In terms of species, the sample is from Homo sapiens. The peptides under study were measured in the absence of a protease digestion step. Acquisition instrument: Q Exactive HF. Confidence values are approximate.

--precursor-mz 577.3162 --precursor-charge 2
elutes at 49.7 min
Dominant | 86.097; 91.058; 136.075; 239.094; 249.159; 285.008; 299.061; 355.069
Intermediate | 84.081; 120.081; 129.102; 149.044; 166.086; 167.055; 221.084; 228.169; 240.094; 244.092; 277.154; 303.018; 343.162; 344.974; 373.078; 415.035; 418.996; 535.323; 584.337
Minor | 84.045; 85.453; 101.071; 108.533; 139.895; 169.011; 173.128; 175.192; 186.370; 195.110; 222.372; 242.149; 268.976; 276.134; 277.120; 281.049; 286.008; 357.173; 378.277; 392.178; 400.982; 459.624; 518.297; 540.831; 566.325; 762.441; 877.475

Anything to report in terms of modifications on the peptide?
No.

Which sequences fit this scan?
YLDQVKLQF
Match confidence: 85%
Close rivals: none close

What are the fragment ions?
136.08,imm. Y
249.16,a2
86.10,imm. L/I
120.08,imm. F
166.09,y1
343.16,int. DQV
277.15,b2
535.32,y4
84.08,imm. K-NH3
101.07,imm. Q
276.13,y2-H2O
277.12,y2-NH3
84.05,imm. Q-NH3
877.48,y7
518.30,y4-NH3
392.18,b3
357.17,int. LDQ

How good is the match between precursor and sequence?
theoretical_mz=577.3162; error=-0.1 ppm.

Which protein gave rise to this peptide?
Paired amphipathic helix protein Sin3a (SIN3A, Q96ST3), residues 129 to 137.

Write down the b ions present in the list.
b2 and b3.

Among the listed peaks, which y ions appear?
y1, y4 and y7.